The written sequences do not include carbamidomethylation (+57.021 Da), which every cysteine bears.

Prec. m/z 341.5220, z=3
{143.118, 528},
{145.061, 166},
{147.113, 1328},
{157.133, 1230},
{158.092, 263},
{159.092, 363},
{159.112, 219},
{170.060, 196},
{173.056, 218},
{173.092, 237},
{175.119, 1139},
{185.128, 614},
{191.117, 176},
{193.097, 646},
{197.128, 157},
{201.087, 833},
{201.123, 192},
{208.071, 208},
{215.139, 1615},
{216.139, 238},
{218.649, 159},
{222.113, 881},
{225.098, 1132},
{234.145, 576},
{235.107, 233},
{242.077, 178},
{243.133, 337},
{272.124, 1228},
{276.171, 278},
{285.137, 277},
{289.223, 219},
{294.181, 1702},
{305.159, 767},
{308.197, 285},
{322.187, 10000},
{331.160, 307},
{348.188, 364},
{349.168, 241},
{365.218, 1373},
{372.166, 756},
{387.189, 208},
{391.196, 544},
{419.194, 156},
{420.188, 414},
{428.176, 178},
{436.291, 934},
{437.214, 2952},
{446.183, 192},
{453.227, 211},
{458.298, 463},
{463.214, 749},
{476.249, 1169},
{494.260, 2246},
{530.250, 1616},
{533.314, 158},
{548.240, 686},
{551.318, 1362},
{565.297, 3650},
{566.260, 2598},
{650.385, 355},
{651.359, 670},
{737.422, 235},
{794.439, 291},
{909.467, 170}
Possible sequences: {"LDGSVDFK[Methyl]K": "40%"}
Observed mass: 1021.544 Da
Fragment ions: 551.318 = y4, 147.113 = y1, 436.291 = y3, 650.385 = y5, 794.439 = y7, 737.422 = y6, 289.223 = y2, 201.123 = a2, 909.467 = y8, 218.649 = y3^2

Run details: Source species: Homo sapiens. Sample details: material: kidney glomeruli (laser-microdissected, FFPE biopsy); clinical group: membranous nephropathy. Enzyme: trypsin. Measurements were performed with Q Exactive as the instrument.